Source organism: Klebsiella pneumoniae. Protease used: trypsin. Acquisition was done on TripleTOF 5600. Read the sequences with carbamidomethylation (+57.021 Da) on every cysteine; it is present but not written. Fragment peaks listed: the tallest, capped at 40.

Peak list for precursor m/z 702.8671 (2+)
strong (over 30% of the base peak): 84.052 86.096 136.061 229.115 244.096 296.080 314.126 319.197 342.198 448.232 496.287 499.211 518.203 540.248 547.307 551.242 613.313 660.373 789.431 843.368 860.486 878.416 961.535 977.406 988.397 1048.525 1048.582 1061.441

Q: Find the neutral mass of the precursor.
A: Result 1403.720 Da; calc: (m/z − 1.00728) × 2.

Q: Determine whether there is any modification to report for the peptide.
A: Nope.

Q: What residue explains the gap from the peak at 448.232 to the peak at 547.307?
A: Here the gap is 99.075, a match for valine (V) with its residue mass of 99.068.

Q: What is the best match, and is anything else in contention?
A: {"IDQSTAEIVETAK": "99%"}

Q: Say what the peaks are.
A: 86.10 Imm-L/I, 229.12 b(2), 319.20 y(3), 448.23 y(4), 547.31 y(5), 789.43 y(7), 860.49 y(8), 961.54 y(9)

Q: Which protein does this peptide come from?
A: Small ribosomal subunit protein uS10 (rpsJ, A6TEX3), residues 18 to 30.

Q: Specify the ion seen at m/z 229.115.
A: Identity of m/z 229.115: b(2) - the first 2 residues (ID), charge 1+.

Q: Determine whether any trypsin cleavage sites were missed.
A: No.

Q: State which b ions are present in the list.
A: b2.